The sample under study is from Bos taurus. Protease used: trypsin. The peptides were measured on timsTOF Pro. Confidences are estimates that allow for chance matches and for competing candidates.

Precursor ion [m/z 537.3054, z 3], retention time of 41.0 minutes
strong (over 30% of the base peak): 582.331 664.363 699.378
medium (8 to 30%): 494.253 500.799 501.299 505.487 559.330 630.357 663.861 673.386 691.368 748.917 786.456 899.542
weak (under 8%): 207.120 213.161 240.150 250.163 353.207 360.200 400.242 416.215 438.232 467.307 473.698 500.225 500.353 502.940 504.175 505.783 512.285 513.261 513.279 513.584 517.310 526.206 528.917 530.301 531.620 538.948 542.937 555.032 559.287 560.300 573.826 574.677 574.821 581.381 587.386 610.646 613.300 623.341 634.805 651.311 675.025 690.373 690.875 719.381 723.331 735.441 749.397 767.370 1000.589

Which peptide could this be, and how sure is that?
LVAYYTLINAKGQR
Est. probability: 0.99
Competing matches: n/a

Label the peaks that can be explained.
y3 +GQR 360.200
y5 +AK 559.330
y7 +IN 786.456
y8 +L 899.542
y9 +T 1000.589
y9++ 500.799
y10++ +Y 582.331
y11++ +Y 663.861
y12++ +A 699.378
y13++ +V 748.917
b2 +LV 213.161
y10-NH3++ 573.826
y12-H2O++ 690.373
y12-NH3++ 690.875
y9++ M+1 501.299
y11++ M+1 664.363

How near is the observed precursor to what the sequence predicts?
The deviation from the calculated m/z of 537.3069 is -2.7 ppm.